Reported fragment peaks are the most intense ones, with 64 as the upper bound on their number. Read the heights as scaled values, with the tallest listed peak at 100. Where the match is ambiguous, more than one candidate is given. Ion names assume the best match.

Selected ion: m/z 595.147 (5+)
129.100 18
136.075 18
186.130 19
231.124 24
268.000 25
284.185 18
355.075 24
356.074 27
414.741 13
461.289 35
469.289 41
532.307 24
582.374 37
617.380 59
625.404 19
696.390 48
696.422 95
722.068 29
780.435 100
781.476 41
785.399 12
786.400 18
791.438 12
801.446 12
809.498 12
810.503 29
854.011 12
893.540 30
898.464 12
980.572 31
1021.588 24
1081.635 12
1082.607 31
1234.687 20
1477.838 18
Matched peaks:
136.075 → immonium Y
461.289 → y4
469.289 → b5
532.307 → y10-H2O++
582.374 → b6
617.380 → y6
696.422 → b7
780.435 → y7
809.498 → b8
854.011 → b16++
893.540 → y8
980.572 → y9
1021.588 → b10
1477.838 → b14-NH3
Ranking:
#1 ARIAGINIPDHKHAVIALTSIYGVGKTR, fairly high, 90%
Mods: none | Formula: C133H223N41O36 | Bond coverage: 11 of 27 | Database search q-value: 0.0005 | Residues the ladder does not order: A1-G5, P9-D10, H11-I16, A17-T19, G23-V24, G25-R28

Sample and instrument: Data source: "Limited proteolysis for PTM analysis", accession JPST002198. A mycobacterial DNA-binding protein with a long lysine-rich intrinsically disordered region was analysed for post-translational modifications by limited trypsin proteolysis. The native mycobacterial protein was compared with a recombinant version expressed in E. coli, which lacked the lysine methylation. Protein cleavage by trypsin. These spectra were measured on TripleTOF 5600.